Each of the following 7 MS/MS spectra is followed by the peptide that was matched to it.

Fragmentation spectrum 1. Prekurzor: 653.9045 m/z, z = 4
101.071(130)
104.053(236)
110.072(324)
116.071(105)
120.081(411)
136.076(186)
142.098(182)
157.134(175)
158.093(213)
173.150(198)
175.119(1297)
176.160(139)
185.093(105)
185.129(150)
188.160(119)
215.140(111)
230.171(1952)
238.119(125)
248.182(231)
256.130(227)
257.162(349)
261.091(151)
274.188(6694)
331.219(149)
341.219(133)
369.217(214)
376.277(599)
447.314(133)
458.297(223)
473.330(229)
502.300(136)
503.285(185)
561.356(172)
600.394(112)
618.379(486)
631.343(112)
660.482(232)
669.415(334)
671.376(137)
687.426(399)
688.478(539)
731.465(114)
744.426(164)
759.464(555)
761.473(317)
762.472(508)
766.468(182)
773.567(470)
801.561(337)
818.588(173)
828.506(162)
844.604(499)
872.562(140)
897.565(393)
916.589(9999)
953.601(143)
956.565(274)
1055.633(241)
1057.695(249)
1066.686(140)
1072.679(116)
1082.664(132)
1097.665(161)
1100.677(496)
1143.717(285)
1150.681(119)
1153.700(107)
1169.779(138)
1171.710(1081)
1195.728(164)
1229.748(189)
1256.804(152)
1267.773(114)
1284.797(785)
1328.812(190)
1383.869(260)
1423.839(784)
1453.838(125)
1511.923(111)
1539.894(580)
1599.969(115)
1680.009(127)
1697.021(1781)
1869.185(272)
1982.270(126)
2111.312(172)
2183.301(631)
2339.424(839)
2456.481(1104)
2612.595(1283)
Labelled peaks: y1 +R 175.12 | y2 +V 274.19 | y4 +LD 502.30 | y5 +E 631.34 | y6 +L 744.43 | y8 +QK[+229.1629] 1229.75 | y9 +V 1328.81 | y12 +SAL 1599.97 | y13 +P 1697.02 | y16³⁺ +K[+229.1629]ID 761.47 | b1 +[+229.1629]-T 331.22 | b2 +K[+229.1629] 688.48 | b3 +I 801.56 | b4 +D 916.59 | b6 +PS 1100.68 | b7 +A 1171.71 | b8 +L 1284.80 | b9 +V 1383.87 | b10 +Q 1511.92 | b11 +K[+229.1629] 1869.19 | b12 +L 1982.27 | b13 +E 2111.31 | b15 +LD 2339.42 | y1-NH3 158.09 | y2-NH3 257.16 | y13-NH3 1680.01 | b6-H2O 1082.66 | b7-H2O 1153.70 | b8-NH3 1267.77 | a2 660.48 | a3 773.57 | a6 1072.68 | a7 1143.72 | a8 1256.80 | precursor 2612.60 | int AL-CO 157.13 | int PS 185.09 | int AL 185.13 | int PSA-H2O 238.12 | int PSA 256.13 | int LVQ 341.22 | int PSAL 369.22 | int K[+229.1629]LE 600.39 | imm(Q) 101.07 | tag ion 230.17
Possible sequences:
1. [+229.1629]-TK[+229.1629]IDPSALVQK[+229.1629]LELDVR	99%
Cleavages seen: 15 of 16
Protein: Ribosome biogenesis protein SLX9 homolog (SLX9, Q9NSI2)

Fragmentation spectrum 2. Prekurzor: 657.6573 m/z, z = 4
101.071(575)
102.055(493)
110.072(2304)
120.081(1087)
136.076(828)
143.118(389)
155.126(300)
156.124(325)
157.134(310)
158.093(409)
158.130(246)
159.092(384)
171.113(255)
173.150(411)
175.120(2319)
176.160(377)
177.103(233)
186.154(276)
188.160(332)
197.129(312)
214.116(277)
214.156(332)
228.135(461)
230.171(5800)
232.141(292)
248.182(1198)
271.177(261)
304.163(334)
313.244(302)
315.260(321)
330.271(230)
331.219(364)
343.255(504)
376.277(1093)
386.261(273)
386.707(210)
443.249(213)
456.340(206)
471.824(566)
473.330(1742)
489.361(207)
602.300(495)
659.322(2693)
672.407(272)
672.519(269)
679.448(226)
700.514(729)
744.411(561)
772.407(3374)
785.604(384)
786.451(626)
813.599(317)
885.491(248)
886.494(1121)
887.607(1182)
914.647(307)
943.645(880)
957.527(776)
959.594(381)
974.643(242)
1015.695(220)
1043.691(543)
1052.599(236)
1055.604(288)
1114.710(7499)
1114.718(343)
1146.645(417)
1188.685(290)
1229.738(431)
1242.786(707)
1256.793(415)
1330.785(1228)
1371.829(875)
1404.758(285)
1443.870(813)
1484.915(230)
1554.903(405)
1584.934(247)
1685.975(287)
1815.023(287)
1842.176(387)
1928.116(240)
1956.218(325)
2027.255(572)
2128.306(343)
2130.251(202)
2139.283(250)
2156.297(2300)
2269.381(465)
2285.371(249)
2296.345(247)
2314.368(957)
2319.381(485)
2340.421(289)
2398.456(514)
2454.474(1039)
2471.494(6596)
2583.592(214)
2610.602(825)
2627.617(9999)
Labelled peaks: y1 +R 175.12 | y6 672.41 | y7 +N 786.45 | y9 +LK[+229.1629] 1256.79 | y12 +AQE 1584.93 | y13 +T 1685.98 | y14 +E 1815.02 | y15 +I 1928.12 | y16 +K[+229.1629] 2285.37 | b1 +[+229.1629]-L 343.26 | b2 +K[+229.1629] 700.51 | b3 +I 813.60 | b4²⁺ +E 471.82 | b5 +T 1043.69 | b6 +A 1114.72 | b7 +Q 1242.79 | b8 +E 1371.83 | b9 +L 1484.92 | b10 +K[+229.1629] 1842.18 | b11 +N 1956.22 | b12 +A 2027.26 | b13 +E 2156.30 | b14 +I 2269.38 | b15 +A 2340.42 | y1-NH3 158.09 | y2-NH3 271.18 | b13-NH3 2139.28 | a1 315.26 | a2 672.52 | a3 785.60 | a5 1015.70 | a13 2128.31 | precursor 2627.62 | imm(Q) 101.07 | imm(E) 102.06 | tag ion 230.17
Possible sequences:
1. [+229.1629]-LK[+229.1629]IETAQELK[+229.1629]NAEIALR	99%
Cleavages seen: 16 of 16
Protein: Nucleoporin p58/p45 (NUP58, Q9BVL2)

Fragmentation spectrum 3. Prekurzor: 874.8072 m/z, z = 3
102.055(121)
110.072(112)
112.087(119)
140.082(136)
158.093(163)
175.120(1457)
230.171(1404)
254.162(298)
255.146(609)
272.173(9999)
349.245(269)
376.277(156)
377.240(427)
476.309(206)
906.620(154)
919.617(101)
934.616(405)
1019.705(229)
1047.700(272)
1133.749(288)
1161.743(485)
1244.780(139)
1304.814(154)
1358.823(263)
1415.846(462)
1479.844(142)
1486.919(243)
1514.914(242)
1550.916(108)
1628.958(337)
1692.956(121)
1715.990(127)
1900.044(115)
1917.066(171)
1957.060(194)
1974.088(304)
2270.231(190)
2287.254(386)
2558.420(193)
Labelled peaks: y1 +R 175.12 | y2 +P 272.17 | b1 +[+229.1629]-F 377.24 | b2 +V 476.31 | b4 +TK[+229.1629] 934.62 | b5 +I 1047.70 | b6 +N 1161.74 | b9 +M[+15.9949]NG 1479.84 | b11 +VN 1692.96 | y1-NH3 158.09 | y2-H2O 254.16 | y2-NH3 255.15 | b7-CH4SO 1244.78 | b8-CH4SO 1358.82 | b9-CH4SO 1415.85 | b10-CH4SO 1514.91 | b11-CH4SO 1628.96 | b12-CH4SO 1715.99 | b14-CH4SO 1917.07 | b15-CH4SO 1974.09 | b18-CH4SO 2287.25 | a1 349.25 | a4 906.62 | a5 1019.71 | a6 1133.75 | imm(R-NH3) 112.09 | tag ion 230.17
Possible sequences:
1. [+229.1629]-FVTK[+229.1629]INM[+15.9949]NGVNSSNGVVDPR	90%
Cleavages seen: 9 of 19
Protein: Ubiquitin-conjugating enzyme E2 variant 1 (UBE2V1, Q13404)

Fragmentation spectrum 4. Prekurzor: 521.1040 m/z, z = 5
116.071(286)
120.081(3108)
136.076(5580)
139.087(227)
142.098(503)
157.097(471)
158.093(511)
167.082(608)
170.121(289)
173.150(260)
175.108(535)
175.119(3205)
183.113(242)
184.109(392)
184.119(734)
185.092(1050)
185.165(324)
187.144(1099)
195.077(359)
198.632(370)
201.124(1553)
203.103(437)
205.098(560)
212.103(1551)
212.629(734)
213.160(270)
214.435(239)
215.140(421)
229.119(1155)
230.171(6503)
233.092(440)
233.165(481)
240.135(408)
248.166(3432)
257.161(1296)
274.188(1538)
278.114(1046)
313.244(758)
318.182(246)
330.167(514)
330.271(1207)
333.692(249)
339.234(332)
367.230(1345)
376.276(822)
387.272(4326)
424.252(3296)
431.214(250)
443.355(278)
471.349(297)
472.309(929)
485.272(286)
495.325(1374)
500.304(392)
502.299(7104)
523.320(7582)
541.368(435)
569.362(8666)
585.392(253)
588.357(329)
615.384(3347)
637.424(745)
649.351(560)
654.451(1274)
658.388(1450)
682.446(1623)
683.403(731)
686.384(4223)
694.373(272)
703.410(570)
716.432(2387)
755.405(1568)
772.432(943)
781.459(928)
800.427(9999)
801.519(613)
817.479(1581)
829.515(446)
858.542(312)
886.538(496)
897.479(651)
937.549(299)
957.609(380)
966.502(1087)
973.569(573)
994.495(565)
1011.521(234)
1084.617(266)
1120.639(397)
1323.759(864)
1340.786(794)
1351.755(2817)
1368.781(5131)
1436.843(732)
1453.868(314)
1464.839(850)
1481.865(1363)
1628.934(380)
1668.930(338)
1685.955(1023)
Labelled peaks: y1 +R 175.12 | y2 +V 274.19 | y3 +I 387.27 | y4 +D 502.30 | y5 +L 615.38 | y6 +T 716.43 | y7 +T 817.48 | y9 +GV 973.57 | y10 +F 1120.64 | b1 +[+229.1629]-H 367.23 | b1²⁺ 184.12 | b2 +G 424.25 | b2²⁺ 212.63 | b3 +V 523.32 | b4 +Y 686.38 | b5 +N 800.43 | b6 +P 897.48 | b7 +N 1011.52 | b8 +K[+229.1629] 1368.78 | b9 +I 1481.87 | b10 +F 1628.93 | b11 +G 1685.96 | y1-NH3 158.09 | y2-NH3 257.16 | y4-NH3 485.27 | b7-NH3 994.50 | b8-NH3 1351.76 | b9-NH3 1464.84 | b11-NH3 1668.93 | a1 339.23 | a3 495.33 | a4 658.39 | a5 772.43 | a8 1340.79 | a9 1453.87 | int GV 157.10 | int TT-CO 175.11 | int VT-H2O 183.11 | int NP-CO 184.11 | int TT-H2O 185.09 | int IV-CO 185.17 | int TL-CO 187.14 | int VT 201.12 | int TT 203.10 | int FG 205.10 | int NP 212.10 | int IV 213.16 | int TL 215.14 | int LD 229.12 | int YN 278.11 | int IFG 318.18 | int TLD 330.17 | int TTLD 431.21 | int K[+229.1629]I-CO 443.36 | int K[+229.1629]I 471.35 | int NK[+229.1629] 472.31 | int PNK[+229.1629] 569.36 | int NK[+229.1629]I 585.39 | int PNK[+229.1629]I 682.45 | int NPNK[+229.1629] 683.40 | int PNK[+229.1629]IF 829.52 | int PNK[+229.1629]IFG 886.54 | imm(F) 120.08 | imm(Y) 136.08 | tag ion 230.17
Possible sequences:
1. [+229.1629]-HGVYNPNK[+229.1629]IFGVTTLDIVR	99%
Cleavages seen: 18 of 18
Protein: Malate dehydrogenase, mitochondrial (MDH2, P40926)

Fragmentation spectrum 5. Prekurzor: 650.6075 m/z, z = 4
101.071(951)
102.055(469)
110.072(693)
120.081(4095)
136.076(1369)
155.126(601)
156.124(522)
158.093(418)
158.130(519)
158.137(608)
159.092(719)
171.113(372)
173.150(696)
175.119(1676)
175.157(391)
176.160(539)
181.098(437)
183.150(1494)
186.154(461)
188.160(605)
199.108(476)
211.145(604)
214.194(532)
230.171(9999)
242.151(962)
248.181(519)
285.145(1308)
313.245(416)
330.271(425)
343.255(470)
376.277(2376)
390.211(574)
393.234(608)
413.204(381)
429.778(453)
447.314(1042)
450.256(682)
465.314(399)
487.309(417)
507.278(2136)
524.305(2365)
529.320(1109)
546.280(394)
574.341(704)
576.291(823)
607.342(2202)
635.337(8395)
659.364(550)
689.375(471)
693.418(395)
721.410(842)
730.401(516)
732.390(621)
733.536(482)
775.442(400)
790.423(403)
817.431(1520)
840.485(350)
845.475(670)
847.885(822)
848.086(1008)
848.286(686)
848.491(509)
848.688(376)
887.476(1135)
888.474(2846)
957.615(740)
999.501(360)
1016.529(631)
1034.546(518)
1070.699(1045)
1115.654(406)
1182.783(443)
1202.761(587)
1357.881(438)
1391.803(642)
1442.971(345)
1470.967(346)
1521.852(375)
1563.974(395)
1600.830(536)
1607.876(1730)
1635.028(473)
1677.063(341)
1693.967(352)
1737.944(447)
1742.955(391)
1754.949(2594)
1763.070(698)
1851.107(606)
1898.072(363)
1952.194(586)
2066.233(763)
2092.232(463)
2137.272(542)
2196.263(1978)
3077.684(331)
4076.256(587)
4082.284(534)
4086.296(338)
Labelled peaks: y1 +R 175.12 | y4 +SGA 390.21 | y5 +W 576.29 | y6 +L 689.38 | y7 +T 790.42 | y8 +P 887.48 | y9 +F 1034.55 | y10 +K[+229.1629] 1391.80 | y12 +SE 1607.88 | y13 +F 1754.95 | b1 +[+229.1629]-Y 393.23 | b2 +G 450.26 | b3 +G 507.28 | b4 +Q 635.34 | b5 +P 732.39 | b6 +L 845.48 | y1-NH3 158.09 | y9-H2O 1016.53 | a4 607.34 | int SEK[+229.1629] 574.34 | int FSEK[+229.1629] 721.41 | imm(Q) 101.07 | imm(E) 102.06 | imm(F) 120.08 | imm(Y) 136.08 | imm(W) 159.09 | tag ion 230.17
Possible sequences:
1. [+229.1629]-YGGQPLFSEK[+229.1629]FPTLWSGAR	99%
Cleavages seen: 15 of 18
Protein: Heterogeneous nuclear ribonucleoprotein U-like protein 2 (HNRNPUL2, Q1KMD3)

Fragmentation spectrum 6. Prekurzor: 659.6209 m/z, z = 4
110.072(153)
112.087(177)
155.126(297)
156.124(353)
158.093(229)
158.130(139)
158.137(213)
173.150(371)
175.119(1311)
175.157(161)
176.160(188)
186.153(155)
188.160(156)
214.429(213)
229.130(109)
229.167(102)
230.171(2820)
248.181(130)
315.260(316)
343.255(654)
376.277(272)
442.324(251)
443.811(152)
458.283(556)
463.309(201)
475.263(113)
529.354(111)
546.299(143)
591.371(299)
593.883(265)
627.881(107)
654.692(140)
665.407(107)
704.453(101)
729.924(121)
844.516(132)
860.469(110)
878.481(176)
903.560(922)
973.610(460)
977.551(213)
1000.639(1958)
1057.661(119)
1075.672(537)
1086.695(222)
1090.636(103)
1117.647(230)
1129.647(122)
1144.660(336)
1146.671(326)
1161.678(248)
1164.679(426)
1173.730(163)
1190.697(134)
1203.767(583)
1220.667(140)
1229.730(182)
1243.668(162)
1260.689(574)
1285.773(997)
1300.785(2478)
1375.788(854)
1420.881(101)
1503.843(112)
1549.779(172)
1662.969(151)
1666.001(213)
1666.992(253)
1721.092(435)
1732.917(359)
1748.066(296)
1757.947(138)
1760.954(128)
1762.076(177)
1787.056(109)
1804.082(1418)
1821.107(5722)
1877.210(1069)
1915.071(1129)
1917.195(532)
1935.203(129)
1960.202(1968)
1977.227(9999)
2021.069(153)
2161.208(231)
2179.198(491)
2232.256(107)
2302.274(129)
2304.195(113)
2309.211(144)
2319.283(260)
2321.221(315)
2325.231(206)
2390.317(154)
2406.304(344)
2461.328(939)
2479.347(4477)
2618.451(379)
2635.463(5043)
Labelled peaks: y1 +R 175.12 | y5 475.26 | y6 +A 546.30 | y7 +K[+229.1629] 903.56 | y10 +QND 1260.69 | y13 +SSD 1549.78 | b1 +[+229.1629]-L 343.26 | b2 +D 458.28 | b5 +SAK[+229.1629] 973.61 | b6 +L 1086.70 | b7 +S 1173.73 | b9 +SD 1375.79 | b10 +Q 1503.84 | b12 +ND 1732.92 | b14 +K[+229.1629]A 2161.21 | b15 +A 2232.26 | b16 +S 2319.28 | b17 +A 2390.32 | y1-NH3 158.09 | y2-NH3 229.13 | y10-NH3 1243.67 | b16-NH3 2302.27 | a1 315.26 | precursor 2635.46 | imm(R-NH3) 112.09 | tag ion 230.17
Possible sequences:
1. [+229.1629]-LDSAK[+229.1629]LSSDQNDK[+229.1629]AASAAR	90%
Cleavages seen: 14 of 18
Protein: Lamin-B2 (LMNB2, Q03252)

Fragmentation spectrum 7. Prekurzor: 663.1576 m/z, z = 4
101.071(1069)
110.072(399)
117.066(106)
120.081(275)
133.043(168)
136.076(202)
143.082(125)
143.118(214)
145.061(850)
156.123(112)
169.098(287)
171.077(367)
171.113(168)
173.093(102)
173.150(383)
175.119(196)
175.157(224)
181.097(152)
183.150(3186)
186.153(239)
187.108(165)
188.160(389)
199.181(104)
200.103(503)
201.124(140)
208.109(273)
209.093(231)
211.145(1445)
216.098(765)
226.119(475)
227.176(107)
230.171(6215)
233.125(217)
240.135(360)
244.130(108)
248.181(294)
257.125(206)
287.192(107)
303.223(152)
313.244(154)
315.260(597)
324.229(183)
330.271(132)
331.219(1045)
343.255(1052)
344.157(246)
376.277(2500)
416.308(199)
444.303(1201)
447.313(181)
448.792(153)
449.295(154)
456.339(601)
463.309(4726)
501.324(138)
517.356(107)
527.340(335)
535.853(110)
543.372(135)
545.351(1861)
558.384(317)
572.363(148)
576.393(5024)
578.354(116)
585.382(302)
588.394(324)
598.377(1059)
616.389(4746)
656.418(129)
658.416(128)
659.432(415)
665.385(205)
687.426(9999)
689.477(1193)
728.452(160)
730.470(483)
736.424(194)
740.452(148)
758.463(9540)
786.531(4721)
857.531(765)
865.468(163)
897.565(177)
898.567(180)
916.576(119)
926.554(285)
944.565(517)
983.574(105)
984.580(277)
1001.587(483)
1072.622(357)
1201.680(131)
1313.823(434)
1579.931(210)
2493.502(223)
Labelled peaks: y1 +K[+229.1629] 376.28 | y2 +A 447.31 | y3 +M 578.35 | y4 +S 665.39 | y5 +A 736.42 | y6 +E 865.47 | y10 1579.93 | b1 +[+229.1629]-L 343.26 | b2 +L 456.34 | b3 +E 585.38 | b4 +A 656.42 | b6²⁺ +GK[+229.1629] 535.85 | b6-NH3²⁺ 527.34 | a1 315.26 | imm(F) 120.08 | tag ion 230.17
Possible sequences:
1. [+229.1629]-LLEAGK[+229.1629]PFIK[+229.1629]EASMAK[+229.1629]	90%
Cleavages seen: 11 of 15
Protein: Short/branched chain specific acyl-CoA dehydrogenase, mitochondrial (ACADSB, P45954)

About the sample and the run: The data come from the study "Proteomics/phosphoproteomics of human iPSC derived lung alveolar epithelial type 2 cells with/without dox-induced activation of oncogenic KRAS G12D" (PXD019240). Organism of origin: Homo sapiens. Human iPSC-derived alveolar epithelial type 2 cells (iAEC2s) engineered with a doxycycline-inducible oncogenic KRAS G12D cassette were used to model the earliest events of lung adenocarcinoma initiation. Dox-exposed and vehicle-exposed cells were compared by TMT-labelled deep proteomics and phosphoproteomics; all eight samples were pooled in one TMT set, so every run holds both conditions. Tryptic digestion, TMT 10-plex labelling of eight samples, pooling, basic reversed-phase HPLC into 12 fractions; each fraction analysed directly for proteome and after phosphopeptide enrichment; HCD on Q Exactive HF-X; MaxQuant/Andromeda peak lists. The enzyme used for digestion was trypsin. Acquisition was done on Q Exactive HF-X. The peak lists were processed by MaxQuant, which moves fragments of known charge to their 1+ m/z.